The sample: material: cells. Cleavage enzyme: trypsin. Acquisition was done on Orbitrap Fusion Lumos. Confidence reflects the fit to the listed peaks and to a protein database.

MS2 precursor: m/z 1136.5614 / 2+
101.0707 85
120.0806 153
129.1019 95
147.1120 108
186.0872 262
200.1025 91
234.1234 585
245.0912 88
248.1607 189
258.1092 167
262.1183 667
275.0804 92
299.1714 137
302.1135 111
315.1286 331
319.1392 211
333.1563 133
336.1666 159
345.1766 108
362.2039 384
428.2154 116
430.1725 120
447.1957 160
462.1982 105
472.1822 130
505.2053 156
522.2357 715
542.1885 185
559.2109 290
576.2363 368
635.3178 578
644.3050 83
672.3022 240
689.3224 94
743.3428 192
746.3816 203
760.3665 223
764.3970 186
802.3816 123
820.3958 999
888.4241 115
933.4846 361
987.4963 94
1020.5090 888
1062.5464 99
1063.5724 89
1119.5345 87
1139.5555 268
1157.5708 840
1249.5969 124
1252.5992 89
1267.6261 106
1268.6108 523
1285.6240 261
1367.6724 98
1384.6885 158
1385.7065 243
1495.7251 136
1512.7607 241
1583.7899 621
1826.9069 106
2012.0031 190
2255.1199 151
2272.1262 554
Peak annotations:
y1: 147.11
y2: 248.16
y3: 362.20
y4: 522.24
y5: 635.32
y7: 820.40
y8: 933.48
y9: 1020.51
y10: 1157.57
y11: 1285.62
y12: 1384.69
y13: 1512.76
y14: 1583.79
b2: 262.12
b3: 319.14
b4: 447.20
b5: 576.24
b6: 689.32
b7: 760.37
b8: 888.42
b9: 987.50
b11: 1252.60
y1-H2O: 129.10
y3-NH3: 345.18
y4-NH3: 505.21
y7-H2O: 802.38
y10-H2O: 1139.56
y11-H2O: 1267.63
y11-NH3: 1268.61
y12-NH3: 1367.67
y13-NH3: 1495.73
b2-NH3: 245.09
b3-NH3: 302.11
b4-NH3: 430.17
b5-NH3: 559.21
b6-NH3: 672.30
b7-NH3: 743.34
b14-H2O^2: 746.38
a2: 234.12
internal-GQ: 186.09
internal-AQ: 200.10
internal-QE: 258.11
internal-C(+57.02)N: 275.08
internal-AQV: 299.17
internal-GQE: 315.13
internal-FGQ: 333.16
internal-GQEL: 428.22
internal-FGQE: 462.20
Imm-Q: 101.07
Imm-F: 120.08
ID: NFGQELAQVQHSIGQLC(+57.02)NTK
Estimated confidence: 0.99
Could also be: -
Modifications: carbamidomethylation on C17
Mass error: +0.7 ppm
Bond coverage: 17 of 19
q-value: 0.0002
Measured neutral mass: 2271.108 Da
Order taken from the database: N1-F2, G14-Q15